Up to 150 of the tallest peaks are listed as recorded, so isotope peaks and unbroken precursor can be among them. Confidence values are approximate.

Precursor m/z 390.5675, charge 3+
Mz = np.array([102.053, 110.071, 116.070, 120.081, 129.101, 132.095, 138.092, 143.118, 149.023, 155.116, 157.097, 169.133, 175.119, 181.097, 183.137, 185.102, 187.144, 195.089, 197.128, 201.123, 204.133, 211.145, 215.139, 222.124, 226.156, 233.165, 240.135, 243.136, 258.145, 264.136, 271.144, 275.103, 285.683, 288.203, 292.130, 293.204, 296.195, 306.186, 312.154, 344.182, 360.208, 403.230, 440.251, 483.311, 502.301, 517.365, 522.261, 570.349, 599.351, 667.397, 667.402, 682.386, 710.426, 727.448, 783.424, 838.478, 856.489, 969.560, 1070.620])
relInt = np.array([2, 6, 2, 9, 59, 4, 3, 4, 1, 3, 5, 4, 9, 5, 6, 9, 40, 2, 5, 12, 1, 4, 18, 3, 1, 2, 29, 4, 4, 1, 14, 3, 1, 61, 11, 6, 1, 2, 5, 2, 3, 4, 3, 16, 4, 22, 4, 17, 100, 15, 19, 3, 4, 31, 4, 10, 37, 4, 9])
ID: VTIEKPVDLR - very high, 99%
Molecular formula: C52H92N14O16
Calculated mass: 1168.6816 Da
Mass error: -0.8 ppm
Intensity explained: 59%
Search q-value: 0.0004
Stretches of unproven order: none
Peak annotations: internal PV-CO 169.133 | y1+ 175.119 | internal TI-CO 187.144 | internal PV 197.128 | b2+ 201.123 | internal TI 215.139 | internal KP 226.156 | internal EK-H2O 240.135 | internal IE 243.136 | internal EK 258.145 | y2+ 288.203 | b3-H2O+ 296.195 | internal PVD 312.154 | internal TIE 344.182 | y3+ 403.230 | internal KPVD 440.251 | y4+ 502.301 | y5+ 599.351 | y6-NH3+ 710.426 | y6+ 727.448 | y7-H2O+ 838.478 | y7+ 856.489 | y9+ 1070.620

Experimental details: Proteins were proteolysed with trypsin.